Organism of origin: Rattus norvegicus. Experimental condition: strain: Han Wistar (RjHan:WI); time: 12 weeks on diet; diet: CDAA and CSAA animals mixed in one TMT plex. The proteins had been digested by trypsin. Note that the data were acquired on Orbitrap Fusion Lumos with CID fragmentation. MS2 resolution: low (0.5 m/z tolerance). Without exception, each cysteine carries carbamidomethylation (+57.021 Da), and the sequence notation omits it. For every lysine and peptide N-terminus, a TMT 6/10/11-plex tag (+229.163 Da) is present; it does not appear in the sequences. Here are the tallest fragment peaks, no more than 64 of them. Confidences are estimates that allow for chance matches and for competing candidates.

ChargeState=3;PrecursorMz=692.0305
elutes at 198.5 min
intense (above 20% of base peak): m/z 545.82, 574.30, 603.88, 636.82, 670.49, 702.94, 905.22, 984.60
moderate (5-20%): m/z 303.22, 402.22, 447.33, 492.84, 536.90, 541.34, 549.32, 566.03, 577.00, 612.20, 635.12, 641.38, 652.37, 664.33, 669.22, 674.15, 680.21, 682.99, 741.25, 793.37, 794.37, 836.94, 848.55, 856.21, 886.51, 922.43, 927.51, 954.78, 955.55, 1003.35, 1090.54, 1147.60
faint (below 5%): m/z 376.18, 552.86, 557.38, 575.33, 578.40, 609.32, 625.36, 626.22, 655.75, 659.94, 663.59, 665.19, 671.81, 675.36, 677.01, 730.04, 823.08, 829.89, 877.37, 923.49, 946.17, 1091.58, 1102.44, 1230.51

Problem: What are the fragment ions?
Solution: 303.22 is y2 +QR; 402.22 is y3 +V; 549.32 is y4 +F; 664.33 is y5 +D; 793.37 is y6 +E; 922.43 is y7 +E; 1090.54 is y9 +PA; 545.82 is y9++; 1147.60 is y10 +G; 574.30 is y10++; 702.94 is y12++ +PC; 557.38 is b3 +LLT; 670.49 is b4 +L; 927.51 is b6 +PC; 984.60 is b7 +G; 541.34 is b8++ +P; 577.00 is b9++ +A; 641.38 is b10++ +E; 836.94 is b13++ +EDF; 886.51 is b14++ +V; 665.19 is y5 M+1; 794.37 is y6 M+1; 923.49 is y7 M+1; 1091.58 is y9 M+1

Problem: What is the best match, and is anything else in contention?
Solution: LLTLPCGPAEEDFVQR, 99%

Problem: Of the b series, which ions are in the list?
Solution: b3, b4, b6, b7, b8, b9, b10, b13 and b14.